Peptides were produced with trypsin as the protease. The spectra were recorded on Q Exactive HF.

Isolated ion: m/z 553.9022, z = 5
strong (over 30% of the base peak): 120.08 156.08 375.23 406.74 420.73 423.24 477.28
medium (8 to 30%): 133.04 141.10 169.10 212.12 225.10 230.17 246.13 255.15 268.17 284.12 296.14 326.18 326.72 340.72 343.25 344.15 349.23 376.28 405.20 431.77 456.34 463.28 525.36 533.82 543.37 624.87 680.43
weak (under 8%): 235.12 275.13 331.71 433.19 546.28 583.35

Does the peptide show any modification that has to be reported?
Yes, as follows: a TMT 6/10/11-plex tag on the N-terminus and carbamidomethylation on C5.

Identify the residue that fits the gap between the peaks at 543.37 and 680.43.
Subtraction gives 137.06, which matches the residue mass of histidine (H) (137.06).

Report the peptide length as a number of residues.
The peptide has 23 residues.

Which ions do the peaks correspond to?
156.08 (y1) | 420.73 (b5(2+)) | 477.28 (b6(2+)) | 120.08 (immonium F) | 423.24 (y4) | 543.37 (b3) | 533.82 (b7(2+)) | 680.43 (b4) | 169.10 (internal PA) | 255.15 (y2) | 340.72 (b4(2+)) | 624.87 (b9-H2O(2+)) | 133.04 (immonium C(cam)) | 230.17 (tag ion) | 284.12 (internal PAD) | 141.10 (internal PA-CO) | 212.12 (y4(2+)) | 456.34 (b2) | 343.25 (b1) | 326.18 (y3) | 296.14 (internal ASH) | 225.10 (internal SH) | 268.17 (internal PAV) | 525.36 (b3-H2O) | 433.19 (internal ASHH) | 275.13 (internal HH) | 331.71 (b4-H2O(2+)) | 583.35 (b8(2+)) | 235.12 (internal HP)

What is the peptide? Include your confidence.
(+229.16)-LLSHC(+57.02)LLVTLASHHPADFTPAVH - confident, 99%

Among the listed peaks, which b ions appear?
b1, b2, b3, b4, b5, b6, b7 and b8.

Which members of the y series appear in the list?
y1, y2, y3 and y4.

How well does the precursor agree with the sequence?
m/z (calc) = 553.9010; error = +2.2 ppm.

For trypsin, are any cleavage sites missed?
The peptide contains none.